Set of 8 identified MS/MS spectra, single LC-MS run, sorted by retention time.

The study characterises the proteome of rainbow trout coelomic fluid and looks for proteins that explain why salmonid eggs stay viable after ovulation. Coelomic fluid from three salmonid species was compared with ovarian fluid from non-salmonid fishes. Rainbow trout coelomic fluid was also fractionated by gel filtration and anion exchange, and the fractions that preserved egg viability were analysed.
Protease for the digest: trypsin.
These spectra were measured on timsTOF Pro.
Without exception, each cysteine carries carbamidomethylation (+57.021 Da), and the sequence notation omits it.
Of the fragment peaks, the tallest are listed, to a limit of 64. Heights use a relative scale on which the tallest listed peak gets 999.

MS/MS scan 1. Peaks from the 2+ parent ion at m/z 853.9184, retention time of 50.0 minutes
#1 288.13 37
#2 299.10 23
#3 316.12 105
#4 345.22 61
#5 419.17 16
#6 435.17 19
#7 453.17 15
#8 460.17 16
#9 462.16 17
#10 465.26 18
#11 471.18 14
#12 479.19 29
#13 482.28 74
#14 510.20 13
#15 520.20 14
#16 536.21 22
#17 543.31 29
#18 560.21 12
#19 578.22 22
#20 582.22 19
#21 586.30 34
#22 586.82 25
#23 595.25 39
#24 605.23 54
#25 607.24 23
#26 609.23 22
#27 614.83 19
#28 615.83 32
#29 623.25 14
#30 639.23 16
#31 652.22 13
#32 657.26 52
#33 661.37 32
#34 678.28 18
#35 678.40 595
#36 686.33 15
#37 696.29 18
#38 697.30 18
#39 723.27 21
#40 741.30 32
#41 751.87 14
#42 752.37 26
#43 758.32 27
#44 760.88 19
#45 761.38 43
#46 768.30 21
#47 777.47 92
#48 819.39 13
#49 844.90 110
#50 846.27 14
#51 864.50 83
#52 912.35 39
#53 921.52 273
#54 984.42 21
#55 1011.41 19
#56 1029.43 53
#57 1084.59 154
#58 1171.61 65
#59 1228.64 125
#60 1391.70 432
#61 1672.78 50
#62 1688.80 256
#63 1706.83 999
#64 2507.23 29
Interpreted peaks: [(345.22, "y3 +AVR"), (482.28, "y4 +H"), (678.40, "y6 +PV"), (777.47, "y7 +V"), (864.50, "y8 +S"), (921.52, "y9 +G"), (1084.59, "y10 +Y"), (1171.61, "y11 +S"), (586.30, "y11^2+"), (1228.64, "y12 +G"), (614.83, "y12^2+"), (1391.70, "y13 +Y"), (760.88, "y14^2+ +E"), (316.12, "b2 +WE"), (479.19, "b3 +Y"), (536.21, "b4 +G"), (623.25, "b5 +S"), (1029.43, "b9"), (465.26, "y4-NH3"), (661.37, "y6-NH3"), (751.87, "y14-H2O^2+"), (752.37, "y14-NH3^2+"), (605.23, "b5-H2O"), (768.30, "b6-H2O"), (912.35, "b8-H2O"), (1011.41, "b9-H2O"), (288.13, "a2"), (595.25, "a5"), (844.90, "precursor-H2O^2+"), (1706.83, "precursor"), (471.18, "int YGSY")]
Call: WEYGSYGSVPVHAVR
Estimated probability: 99%
PTMs: none; Elemental formula: C79H111N21O22; Observed mass: 1705.822 Da

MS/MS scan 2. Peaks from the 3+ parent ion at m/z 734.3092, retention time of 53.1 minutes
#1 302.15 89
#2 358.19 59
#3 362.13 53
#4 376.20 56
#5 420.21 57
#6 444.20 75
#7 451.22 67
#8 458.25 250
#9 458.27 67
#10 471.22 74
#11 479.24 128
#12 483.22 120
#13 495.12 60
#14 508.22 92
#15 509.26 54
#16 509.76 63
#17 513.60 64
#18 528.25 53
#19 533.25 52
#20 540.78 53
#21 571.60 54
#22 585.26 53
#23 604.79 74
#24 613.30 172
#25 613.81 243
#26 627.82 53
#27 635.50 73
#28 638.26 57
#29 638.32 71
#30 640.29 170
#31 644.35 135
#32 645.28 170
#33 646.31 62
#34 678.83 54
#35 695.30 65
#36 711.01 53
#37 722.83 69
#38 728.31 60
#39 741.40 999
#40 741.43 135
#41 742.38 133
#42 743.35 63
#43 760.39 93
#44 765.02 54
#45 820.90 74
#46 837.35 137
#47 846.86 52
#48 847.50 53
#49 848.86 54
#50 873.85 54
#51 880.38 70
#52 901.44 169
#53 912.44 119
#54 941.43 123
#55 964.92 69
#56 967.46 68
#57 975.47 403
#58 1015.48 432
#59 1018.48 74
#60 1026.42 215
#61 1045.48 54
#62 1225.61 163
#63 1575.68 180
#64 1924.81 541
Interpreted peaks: [(420.21, "y4"), (640.29, "y6 +YG"), (483.22, "y9^2+ +PNN"), (695.30, "y13^2+"), (1575.68, "y14 +W"), (1924.81, "y17 +FSD"), (837.35, "y15-NH3^2+"), (880.38, "y16-H2O^2+"), (728.31, "precursor-H2O^3+")]
Call: FEFSDWHTGEPNNYGGSEK
Estimated probability: 90%
PTMs: none; Elemental formula: C98H129N25O34; Observed mass: 2199.906 Da

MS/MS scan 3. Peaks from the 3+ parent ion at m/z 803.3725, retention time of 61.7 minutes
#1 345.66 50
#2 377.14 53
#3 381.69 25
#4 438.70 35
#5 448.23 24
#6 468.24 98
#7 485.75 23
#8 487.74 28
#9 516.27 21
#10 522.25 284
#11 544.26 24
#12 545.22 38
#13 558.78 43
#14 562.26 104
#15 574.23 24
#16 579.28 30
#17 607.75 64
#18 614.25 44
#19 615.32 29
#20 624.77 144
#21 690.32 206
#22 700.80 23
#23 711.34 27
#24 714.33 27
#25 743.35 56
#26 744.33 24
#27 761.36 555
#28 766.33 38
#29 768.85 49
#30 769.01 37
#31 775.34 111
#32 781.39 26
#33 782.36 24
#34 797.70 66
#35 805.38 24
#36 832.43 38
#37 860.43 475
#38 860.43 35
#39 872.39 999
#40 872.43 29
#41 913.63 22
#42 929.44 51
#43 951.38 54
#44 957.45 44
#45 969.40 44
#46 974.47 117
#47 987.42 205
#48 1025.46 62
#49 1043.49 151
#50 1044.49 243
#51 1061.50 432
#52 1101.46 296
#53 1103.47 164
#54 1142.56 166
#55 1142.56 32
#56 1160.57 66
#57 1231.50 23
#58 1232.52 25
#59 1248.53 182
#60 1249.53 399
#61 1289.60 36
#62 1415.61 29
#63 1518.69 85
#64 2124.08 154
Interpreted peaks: [(468.24, "y4"), (615.32, "y5 +F"), (775.34, "y6 +C"), (872.39, "y7 +P"), (987.42, "y8 +D"), (1101.46, "y9 +N"), (1248.53, "y10 +F"), (624.77, "y10^2+"), (562.26, "b5"), (690.32, "b6 +Q"), (345.66, "b6^2+"), (761.36, "b7 +A"), (860.43, "b8 +V"), (974.47, "b9 +N"), (487.74, "b9^2+"), (1061.50, "b10 +S"), (1160.57, "b11 +V"), (711.34, "b13^2+ +FN"), (768.85, "b14^2+ +D"), (969.40, "y8-H2O"), (1231.50, "y10-NH3"), (766.33, "y13-NH3^2+"), (544.26, "b5-H2O"), (743.35, "b7-H2O"), (744.33, "b7-NH3"), (957.45, "b9-NH3"), (1043.49, "b10-H2O"), (522.25, "b10-H2O^2+"), (1142.56, "b11-H2O"), (1518.69, "b14-H2O"), (832.43, "a8"), (797.70, "precursor-NH3^3+"), (377.14, "int FND")]
Call: KSCSVQAVNSVFNDPCFGTYK
Estimated probability: 99%
PTMs: only the fixed ones; Elemental formula: C104H158N28O34S2; Observed mass: 2407.096 Da

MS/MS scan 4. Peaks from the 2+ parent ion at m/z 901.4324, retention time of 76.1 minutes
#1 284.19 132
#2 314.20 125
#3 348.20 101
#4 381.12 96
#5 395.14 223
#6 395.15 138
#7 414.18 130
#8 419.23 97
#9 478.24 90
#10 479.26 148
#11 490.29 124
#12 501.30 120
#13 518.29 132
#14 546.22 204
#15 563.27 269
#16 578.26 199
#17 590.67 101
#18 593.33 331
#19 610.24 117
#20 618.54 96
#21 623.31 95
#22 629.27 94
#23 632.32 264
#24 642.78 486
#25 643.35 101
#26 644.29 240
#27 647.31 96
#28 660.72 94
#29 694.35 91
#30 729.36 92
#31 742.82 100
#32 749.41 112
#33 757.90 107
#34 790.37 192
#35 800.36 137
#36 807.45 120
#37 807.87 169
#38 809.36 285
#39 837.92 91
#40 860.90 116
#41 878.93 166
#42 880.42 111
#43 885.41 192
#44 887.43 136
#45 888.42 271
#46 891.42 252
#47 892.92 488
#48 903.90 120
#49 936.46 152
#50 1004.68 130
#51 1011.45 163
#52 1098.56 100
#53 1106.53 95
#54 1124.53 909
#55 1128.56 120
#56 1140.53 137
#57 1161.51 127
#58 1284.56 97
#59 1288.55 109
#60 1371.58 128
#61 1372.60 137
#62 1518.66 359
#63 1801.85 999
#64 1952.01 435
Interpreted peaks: [(478.24, "y4"), (880.42, "y8"), (1124.53, "y10 +PF"), (1284.56, "y11 +C"), (642.78, "y11^2+"), (1371.58, "y12 +S"), (1518.66, "y13 +F"), (809.36, "y14^2+ +V"), (284.19, "b3 +IAV"), (518.29, "b5 +FS"), (1106.53, "y10-H2O"), (800.36, "y14-H2O^2+"), (892.92, "precursor-NH3^2+"), (1801.85, "precursor"), (395.14, "int FSC")]
Call: IAVFSCPFDGMVTETK
Estimated probability: 90%
PTMs: only the fixed ones; Elemental formula: C80H124N18O25S2; Observed mass: 1800.850 Da

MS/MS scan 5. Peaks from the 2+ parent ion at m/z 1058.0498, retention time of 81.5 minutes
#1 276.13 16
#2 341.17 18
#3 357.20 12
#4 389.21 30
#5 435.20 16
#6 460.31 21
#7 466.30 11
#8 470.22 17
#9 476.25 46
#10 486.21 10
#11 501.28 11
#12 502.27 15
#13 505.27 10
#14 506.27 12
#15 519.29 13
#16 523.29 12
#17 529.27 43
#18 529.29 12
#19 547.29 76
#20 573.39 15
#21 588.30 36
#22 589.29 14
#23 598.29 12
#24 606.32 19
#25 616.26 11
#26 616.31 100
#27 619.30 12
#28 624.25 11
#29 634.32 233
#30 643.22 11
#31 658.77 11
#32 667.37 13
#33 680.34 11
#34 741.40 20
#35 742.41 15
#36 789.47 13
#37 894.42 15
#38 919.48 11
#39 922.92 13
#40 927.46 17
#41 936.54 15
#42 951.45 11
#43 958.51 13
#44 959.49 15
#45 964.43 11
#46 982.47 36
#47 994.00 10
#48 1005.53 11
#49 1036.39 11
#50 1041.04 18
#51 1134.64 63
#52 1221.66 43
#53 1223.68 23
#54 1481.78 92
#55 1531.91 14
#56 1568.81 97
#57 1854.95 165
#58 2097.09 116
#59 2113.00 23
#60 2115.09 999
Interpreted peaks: [(460.31, "y4"), (573.39, "y5 +L"), (789.47, "y7 +SE"), (936.54, "y8 +F"), (519.29, "y9^2+ +T"), (1134.64, "y10 +P"), (1221.66, "y11 +S"), (1481.78, "y13 +PY"), (741.40, "y13^2+"), (1568.81, "y14 +S"), (1854.95, "y17 +QSA"), (389.21, "b3 +LFQ"), (476.25, "b4 +S"), (547.29, "b5 +A"), (634.32, "b6 +S"), (919.48, "y17-NH3^2+"), (529.27, "b5-H2O"), (616.31, "b6-H2O"), (964.43, "b9-NH3"), (606.32, "a6"), (2115.09, "precursor")]
Call: LFQSASPYSPTFSELTIVK
Estimated probability: 99%
PTMs: none; Elemental formula: C99H151N21O30; Observed mass: 2114.085 Da

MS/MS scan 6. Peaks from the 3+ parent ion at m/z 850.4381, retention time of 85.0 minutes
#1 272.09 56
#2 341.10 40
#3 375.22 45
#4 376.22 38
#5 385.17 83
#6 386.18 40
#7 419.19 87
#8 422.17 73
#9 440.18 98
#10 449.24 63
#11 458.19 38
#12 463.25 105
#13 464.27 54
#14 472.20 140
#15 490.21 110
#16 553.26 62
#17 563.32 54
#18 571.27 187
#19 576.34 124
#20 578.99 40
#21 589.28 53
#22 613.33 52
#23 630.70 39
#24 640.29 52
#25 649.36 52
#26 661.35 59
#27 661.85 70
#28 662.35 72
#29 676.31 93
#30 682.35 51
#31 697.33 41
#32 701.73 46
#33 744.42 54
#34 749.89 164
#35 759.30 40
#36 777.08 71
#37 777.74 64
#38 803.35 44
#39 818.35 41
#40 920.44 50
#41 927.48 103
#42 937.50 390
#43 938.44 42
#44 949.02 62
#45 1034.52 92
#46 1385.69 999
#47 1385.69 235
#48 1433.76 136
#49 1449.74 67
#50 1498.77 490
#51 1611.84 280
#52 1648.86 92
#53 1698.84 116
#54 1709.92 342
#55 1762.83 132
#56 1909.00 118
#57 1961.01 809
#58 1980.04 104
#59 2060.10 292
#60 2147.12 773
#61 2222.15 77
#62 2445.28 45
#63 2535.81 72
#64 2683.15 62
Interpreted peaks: [(375.22, "y3 +EVK"), (927.48, "y8"), (1385.69, "y12"), (1498.77, "y13 +I"), (749.89, "y13^2+"), (1611.84, "y14 +I"), (937.50, "y16^2+ +YV"), (1961.01, "y17 +S"), (2060.10, "y18 +V"), (2147.12, "y19 +S"), (490.21, "b5"), (589.28, "b6 +V"), (676.31, "b7 +S"), (938.44, "b9 +YV"), (272.09, "b3-H2O"), (385.17, "b4-H2O"), (472.20, "b5-H2O"), (571.27, "b6-H2O"), (920.44, "b9-H2O"), (376.22, "int YVI"), (449.24, "int VSYV"), (463.25, "int SYVI")]
Call: DSSISVSYVIIPM(ox)TLGNHMIEVK
Estimated probability: 85%
PTMs: oxidation on M13; Elemental formula: C112H185N27O36S2; Observed mass: 2548.292 Da

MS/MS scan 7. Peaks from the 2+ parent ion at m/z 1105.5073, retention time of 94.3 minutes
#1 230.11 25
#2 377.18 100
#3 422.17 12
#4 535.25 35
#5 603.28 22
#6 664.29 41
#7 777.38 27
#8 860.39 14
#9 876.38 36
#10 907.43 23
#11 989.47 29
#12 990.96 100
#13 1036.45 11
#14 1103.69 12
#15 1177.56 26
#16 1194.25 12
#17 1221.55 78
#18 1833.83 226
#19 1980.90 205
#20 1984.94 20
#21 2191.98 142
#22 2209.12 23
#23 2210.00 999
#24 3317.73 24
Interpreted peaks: [(422.17, "y3 +CDK"), (535.25, "y4 +L"), (664.29, "y5 +E"), (777.38, "y6 +I"), (1221.55, "y9 +WEE"), (1833.83, "y14"), (1980.90, "y15 +F"), (990.96, "y15^2+"), (230.11, "b2 +TQ"), (377.18, "b3 +F"), (603.28, "b5 +PE"), (876.38, "b7 +SW"), (989.47, "b8 +L"), (860.39, "y13-NH3^2+"), (2210.00, "precursor")]
Call: TQFPESWLWEEIELCDK
Estimated probability: 99%
PTMs: only the fixed ones; Elemental formula: C101H144N22O32S; Observed mass: 2209.000 Da

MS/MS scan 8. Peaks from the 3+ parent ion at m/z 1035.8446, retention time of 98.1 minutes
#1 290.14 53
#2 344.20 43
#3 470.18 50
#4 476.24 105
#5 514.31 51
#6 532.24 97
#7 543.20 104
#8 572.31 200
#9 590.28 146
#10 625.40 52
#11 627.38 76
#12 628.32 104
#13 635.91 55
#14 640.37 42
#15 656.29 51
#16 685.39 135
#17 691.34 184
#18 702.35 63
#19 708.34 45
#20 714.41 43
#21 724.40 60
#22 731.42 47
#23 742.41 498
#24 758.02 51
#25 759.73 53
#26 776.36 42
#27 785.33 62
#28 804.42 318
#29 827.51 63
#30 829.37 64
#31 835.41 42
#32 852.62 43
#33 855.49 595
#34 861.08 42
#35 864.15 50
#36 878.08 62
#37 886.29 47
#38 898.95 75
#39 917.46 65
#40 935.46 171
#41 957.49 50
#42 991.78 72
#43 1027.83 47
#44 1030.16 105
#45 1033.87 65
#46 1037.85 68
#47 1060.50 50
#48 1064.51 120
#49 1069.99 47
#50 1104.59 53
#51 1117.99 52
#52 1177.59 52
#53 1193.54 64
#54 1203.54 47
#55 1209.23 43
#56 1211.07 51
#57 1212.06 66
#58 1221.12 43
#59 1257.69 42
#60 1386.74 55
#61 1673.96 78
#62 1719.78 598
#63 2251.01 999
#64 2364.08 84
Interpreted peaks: [(290.14, "y2 +DR"), (476.24, "y4 +SV"), (590.28, "y5 +N"), (691.34, "y6 +T"), (804.42, "y7 +L"), (935.46, "y8 +M"), (1064.51, "y9 +E"), (1177.59, "y10 +L"), (1719.78, "y15"), (2251.01, "y20"), (2364.08, "y21 +L"), (1211.07, "y22^2+ +G"), (344.20, "b3 +MVI"), (572.31, "b5 +LD"), (685.39, "b6 +I"), (742.41, "b7 +G"), (855.49, "b8 +L"), (1257.69, "b12"), (1386.74, "b13 +E"), (917.46, "y8-H2O"), (724.40, "b7-H2O"), (714.41, "a7"), (827.51, "a8"), (1030.16, "precursor-NH3^3+"), (532.24, "int PTGFE"), (543.20, "int PENSD"), (656.29, "int PENSDL")]
Call: MVILDIGLPTGFEPENSDLEMLTNSVDR
Estimated probability: 99%
PTMs: none; Elemental formula: C134H217N33O47S2; Observed mass: 3104.512 Da